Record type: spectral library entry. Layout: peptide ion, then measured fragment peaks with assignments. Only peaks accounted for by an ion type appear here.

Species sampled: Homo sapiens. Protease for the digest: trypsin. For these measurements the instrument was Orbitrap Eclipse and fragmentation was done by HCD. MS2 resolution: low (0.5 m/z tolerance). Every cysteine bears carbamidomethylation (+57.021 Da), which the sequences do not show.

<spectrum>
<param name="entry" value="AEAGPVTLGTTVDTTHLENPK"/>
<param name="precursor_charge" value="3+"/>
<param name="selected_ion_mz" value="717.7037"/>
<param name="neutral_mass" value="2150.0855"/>
<productMz>173.05 201.02 226.13 244.08 272.13 329.04 408.19 426.38 525.19 678.45 699.05 706.98 737.44 763.64 813.83 838.45 863.73 897.47 912.38 940.62 976.45 1054.44 1153.62</productMz>
<h>673 632 291 253 388 232 272 229 239 240 329 750 254 931 547 294 261 432 1000 379 287 282 428</h>
<label>"a2" "b2" "y2-H2O" "y2 or a3" "b3" "b4" "b5-H2O" "b5" "b6" "y12^2+" "b15-H2O^2+" "y13^2+" "y6" "y14^2+" "y15^2+" "y7" "y16^2+" "b10 or b18^2+" "y17^2+" "y18^2+" "y19^2+" "y9" "y10"</label>
</spectrum>
Est. probability: 0.99